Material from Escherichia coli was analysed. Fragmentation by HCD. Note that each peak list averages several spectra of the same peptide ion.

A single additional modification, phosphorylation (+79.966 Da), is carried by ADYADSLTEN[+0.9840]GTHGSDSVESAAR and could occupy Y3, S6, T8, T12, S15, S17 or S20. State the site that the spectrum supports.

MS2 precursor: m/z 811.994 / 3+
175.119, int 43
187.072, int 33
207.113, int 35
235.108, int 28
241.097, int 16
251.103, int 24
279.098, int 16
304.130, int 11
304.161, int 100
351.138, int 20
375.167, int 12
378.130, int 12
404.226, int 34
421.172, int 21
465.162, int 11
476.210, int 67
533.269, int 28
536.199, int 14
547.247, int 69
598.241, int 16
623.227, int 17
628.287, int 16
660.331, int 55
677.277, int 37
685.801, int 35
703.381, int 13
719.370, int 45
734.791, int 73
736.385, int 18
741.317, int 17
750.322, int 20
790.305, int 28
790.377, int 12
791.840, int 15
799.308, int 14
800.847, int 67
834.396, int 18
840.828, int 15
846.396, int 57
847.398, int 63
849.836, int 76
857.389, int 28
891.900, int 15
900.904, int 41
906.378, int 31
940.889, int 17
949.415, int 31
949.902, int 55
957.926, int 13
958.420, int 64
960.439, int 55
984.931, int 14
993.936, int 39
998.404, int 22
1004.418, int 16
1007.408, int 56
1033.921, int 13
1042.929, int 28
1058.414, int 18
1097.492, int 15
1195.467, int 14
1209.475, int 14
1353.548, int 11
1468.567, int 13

y7 at 719.370 and y8 at 834.396 will fit S15 but will not fit S17. y11^2 at 598.241, y10 at 1058.414 and y11 at 1195.467 will fit S15 but will not fit T12. The site that agrees with y4 at 404.226, y5 at 533.269 and y7 at 719.370 is S15 and not S20. The modification resides on S15; written in full, ADYADSLTEN[+0.9840]GTHGS[+79.9663]DSVESAAR.

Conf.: high
Annotated peaks:
y1: 175.119
y4: 404.226
y5: 533.269
y7: 719.370
y8: 834.396
y10: 1058.414
y11: 1195.467
y11^2: 598.241
y13: 1353.548
y13^2: 677.277
y14: 1468.567
y14^2: 734.791
y15^2: 799.308
y16^2: 849.836
y17^2: 906.378
y18^2: 949.902
y19^2: 1007.408
y20^2: 1042.929
b2: 187.072
b4: 421.172
b5: 536.199
b6: 623.227
y10-H3PO4: 960.439
y11-H3PO4: 1097.492
y13-H3PO4^2: 628.287
y14-H3PO4^2: 685.801
y15-H3PO4^2: 750.322
y15-H2O^2: 790.305
y16-H3PO4^2: 800.847
y16-H2O^2: 840.828
y17-H3PO4^2: 857.389
y18-H3PO4^2: 900.904
y18-H2O^2: 940.889
y19-H3PO4^2: 958.420
y19-H2O^2: 998.404
y20-H3PO4^2: 993.936
y20-H2O^2: 1033.921
internal YA-CO: 207.113
internal YA: 235.108
internal DY-CO: 251.103
internal DY: 279.098
internal DYAD: 465.162